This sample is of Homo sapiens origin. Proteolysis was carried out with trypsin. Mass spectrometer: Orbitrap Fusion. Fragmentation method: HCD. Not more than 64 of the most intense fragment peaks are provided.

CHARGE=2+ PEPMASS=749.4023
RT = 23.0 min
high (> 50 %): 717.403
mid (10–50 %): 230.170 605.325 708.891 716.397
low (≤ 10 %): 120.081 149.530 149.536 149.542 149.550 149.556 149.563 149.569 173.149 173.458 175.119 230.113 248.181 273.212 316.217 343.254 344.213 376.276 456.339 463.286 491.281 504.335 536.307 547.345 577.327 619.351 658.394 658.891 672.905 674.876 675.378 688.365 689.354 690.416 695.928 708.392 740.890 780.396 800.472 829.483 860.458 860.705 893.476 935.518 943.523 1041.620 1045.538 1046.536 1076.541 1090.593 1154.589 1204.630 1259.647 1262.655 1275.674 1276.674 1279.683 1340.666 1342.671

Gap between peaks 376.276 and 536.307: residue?
A gap of 160.031 fits cysteine (C) with carbamidomethylation, residue mass 160.031.

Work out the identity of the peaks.
y1 +K(tmt) 376.28, y2 +C(cam) 536.31, y4 +PM(ox) 780.40, y5 +L 893.48, y7 +FN 1154.59, b1 +(tmt)-N 344.21, b2 +F 491.28, b3 +N 605.33, y4-CH4SO 716.40, y5-CH4SO 829.48, y6-CH4SO 943.52, y7-CH4SO 1090.59, a1 316.22, a2 463.29, a3 577.33, prec-CH4SO 2+ 717.40, prec-NH3 2+ 740.89, F immonium 120.08, intact tag 230.17

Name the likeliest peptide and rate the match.
* (tmt)-NFNLPM(ox)C(cam)K(tmt) [99%]

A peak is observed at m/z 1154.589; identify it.
m/z 1154.589 is y7: the last 7 residues (FNLPMCK), charge 1+.

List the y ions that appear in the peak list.
y1, y2, y4, y5 and y7.